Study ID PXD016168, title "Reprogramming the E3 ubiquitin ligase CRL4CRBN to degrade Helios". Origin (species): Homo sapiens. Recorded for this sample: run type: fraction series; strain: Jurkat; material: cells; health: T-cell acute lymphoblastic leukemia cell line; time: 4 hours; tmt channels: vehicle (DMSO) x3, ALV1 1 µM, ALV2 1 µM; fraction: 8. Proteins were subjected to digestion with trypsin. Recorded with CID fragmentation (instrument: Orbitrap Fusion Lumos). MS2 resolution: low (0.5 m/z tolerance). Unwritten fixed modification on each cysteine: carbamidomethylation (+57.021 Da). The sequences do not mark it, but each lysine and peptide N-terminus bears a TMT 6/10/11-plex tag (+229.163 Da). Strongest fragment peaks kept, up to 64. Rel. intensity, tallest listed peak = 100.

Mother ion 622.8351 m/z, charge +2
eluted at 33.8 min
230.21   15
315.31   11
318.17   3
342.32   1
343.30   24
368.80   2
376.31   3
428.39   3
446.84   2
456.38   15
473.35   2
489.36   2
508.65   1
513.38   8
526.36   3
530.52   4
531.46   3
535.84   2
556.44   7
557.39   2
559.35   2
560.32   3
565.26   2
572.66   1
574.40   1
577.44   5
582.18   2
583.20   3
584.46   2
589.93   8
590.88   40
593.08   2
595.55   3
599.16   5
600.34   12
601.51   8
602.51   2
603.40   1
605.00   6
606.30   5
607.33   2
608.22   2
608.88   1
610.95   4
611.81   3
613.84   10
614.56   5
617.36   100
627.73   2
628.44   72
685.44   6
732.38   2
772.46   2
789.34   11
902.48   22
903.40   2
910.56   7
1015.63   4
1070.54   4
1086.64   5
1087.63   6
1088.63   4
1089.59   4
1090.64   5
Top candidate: IIGDGPQCR
How sure: high
Formula: C49[13C]4H90N15[15N]O16S
Error: +0.8 ppm
Share of listed intensity explained: 62%
Backbone bonds with an ion: 7 of 8
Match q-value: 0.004
Order taken from the database: P6-Q7
Peak identities: 315.31 a1 | 318.17 y2-NH3 | 343.30 b1 | 428.39 a2 | 456.38 b2 | 513.38 b3 | 560.32 y4 | 600.34 y5-NH3 or a4 | 613.84 precursor-H2O 2+ | 617.36 y5 | 628.44 b4 | 685.44 b5 | 789.34 y7 | 902.48 y8 | 903.40 y8 iso1 | 910.56 b7 | 1070.54 b8